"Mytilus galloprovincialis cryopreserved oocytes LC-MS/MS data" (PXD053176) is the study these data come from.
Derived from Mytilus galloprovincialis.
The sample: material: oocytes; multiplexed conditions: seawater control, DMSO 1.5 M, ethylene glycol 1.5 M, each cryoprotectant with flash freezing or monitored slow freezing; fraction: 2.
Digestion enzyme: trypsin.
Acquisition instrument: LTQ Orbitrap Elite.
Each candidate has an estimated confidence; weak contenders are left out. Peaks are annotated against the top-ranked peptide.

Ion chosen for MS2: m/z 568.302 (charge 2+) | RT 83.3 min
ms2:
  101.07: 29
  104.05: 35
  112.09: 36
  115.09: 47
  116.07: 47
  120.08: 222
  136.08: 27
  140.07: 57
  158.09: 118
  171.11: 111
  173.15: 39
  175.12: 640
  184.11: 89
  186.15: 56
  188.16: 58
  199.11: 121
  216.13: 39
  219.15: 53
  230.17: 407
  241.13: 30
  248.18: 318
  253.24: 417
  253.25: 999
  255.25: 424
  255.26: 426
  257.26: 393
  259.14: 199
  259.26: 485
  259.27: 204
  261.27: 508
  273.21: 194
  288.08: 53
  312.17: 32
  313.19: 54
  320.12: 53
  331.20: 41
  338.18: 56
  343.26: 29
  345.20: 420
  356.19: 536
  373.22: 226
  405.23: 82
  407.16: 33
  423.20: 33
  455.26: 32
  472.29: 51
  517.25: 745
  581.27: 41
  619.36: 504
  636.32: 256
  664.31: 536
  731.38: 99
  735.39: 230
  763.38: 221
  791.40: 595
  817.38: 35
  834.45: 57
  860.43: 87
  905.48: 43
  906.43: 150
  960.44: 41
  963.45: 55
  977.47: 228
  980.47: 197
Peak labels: 517.25 -> b_3, 175.12 -> y_1, 791.40 -> y_7, 356.19 -> y_3-17, 664.31 -> b_4, 619.36 -> y_5, 345.20 -> b_1, 230.17 -> tag ion, 636.32 -> a_4, 735.39 -> a_5, 373.22 -> y_3, 120.08 -> imm F, 763.38 -> b_5, 259.14 -> y_2-17, 199.11 -> int(PT), 158.09 -> y_1-17, 171.11 -> int(PT-28), 860.43 -> b_6, 320.12 -> int(GDF), 472.29 -> y_4, 112.09 -> imm R-17, 455.26 -> y_4-17
Hits:
#1 (tmt)-N(deam)GDFVPTR | confident, 99%
PTMs: a TMT 6/10/11-plex tag on the N-terminus and deamidation on N1
Formula: C47[13C]4H79N12[15N]O16
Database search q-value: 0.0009
Protein's organism: Mytilus galloprovincialis
Residues the ladder does not order: G2-D3